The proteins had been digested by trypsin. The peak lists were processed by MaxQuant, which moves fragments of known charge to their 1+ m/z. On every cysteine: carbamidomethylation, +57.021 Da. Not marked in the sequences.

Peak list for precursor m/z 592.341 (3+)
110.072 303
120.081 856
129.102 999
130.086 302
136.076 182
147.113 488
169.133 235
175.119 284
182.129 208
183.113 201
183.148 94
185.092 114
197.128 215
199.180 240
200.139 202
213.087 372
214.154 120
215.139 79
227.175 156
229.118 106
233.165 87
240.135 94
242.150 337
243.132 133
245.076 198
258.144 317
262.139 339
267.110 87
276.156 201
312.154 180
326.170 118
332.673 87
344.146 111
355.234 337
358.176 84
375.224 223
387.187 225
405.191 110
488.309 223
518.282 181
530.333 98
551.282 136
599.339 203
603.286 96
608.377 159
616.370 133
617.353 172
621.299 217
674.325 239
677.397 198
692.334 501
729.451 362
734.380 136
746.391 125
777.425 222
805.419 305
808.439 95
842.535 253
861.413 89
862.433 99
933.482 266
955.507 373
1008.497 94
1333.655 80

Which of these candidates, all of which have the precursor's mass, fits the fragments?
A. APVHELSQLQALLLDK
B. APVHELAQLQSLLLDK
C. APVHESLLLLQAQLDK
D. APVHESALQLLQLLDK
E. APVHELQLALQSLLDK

Choice D, APVHESALQLLQLLDK. Number of matched b and y ions: 6 for A, 4 for B, 5 for C, 11 for D and 4 for E.

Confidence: 99%
Interpreted peaks: 147.113 (y1), 262.139 (y2), 375.224 (y3), 488.309 (y4), 616.370 (y5), 729.451 (y6), 842.535 (y7), 621.299 (b6), 692.334 (b7), 805.419 (b8), 933.482 (b9), 129.102 (y1-H2O), 130.086 (y1-NH3), 599.339 (y5-NH3), 603.286 (b6-H2O), 674.325 (b7-H2O), 777.425 (a8), 355.234 (LQL internal), 110.072 (immonium H)